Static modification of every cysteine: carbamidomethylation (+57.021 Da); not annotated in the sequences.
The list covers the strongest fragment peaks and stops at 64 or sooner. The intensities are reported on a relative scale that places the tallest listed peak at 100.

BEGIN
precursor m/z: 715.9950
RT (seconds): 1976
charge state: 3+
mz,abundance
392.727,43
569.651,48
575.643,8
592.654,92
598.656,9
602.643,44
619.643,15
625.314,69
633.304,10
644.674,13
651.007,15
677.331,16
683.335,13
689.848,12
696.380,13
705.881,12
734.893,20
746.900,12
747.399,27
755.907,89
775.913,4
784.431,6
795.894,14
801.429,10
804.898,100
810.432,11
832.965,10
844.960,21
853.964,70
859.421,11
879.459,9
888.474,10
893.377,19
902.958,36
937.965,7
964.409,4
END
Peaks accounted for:
804.898,y(13)++
755.907,y(13)-H3PO4++
853.964,y(15)-H3PO4++
392.727,y(6)++
902.958,y(15)++
795.894,y(13)-H2O++
683.335,precursor-H3PO4+++
689.848,y(11)++
633.304,y(10)++
784.431,y(6)+
Top hit: SSS[+79.9663]PVTELASRS[+79.9663]PIRQDR [70%] or S[+79.9663]SSPVTELASRS[+79.9663]PIRQDR [10%] or SSS[+79.9663]PVTELAS[+79.9663]RSPIRQDR [5%]
The peaks do not settle the modification site.
Source protein: Serine/arginine repetitive matrix protein 2 (SRRM2, Q9UQ35) | Position in protein: 1101-1118 | Organism: Homo sapiens | Measured neutral mass: 2144.963 Da

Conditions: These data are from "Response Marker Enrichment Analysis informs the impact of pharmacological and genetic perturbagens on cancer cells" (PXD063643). The analysed material came from Homo sapiens. Sample details: strain: MV4-11; material: acute myeloid leukaemia cell line cells; health: acute myeloid leukaemia; treatment: cytarabine; dose: 2 µM; time: 6 h; extract: phosphopeptide enrichment (TiO2). Proteolysis was carried out with trypsin. Instrument = Q Exactive.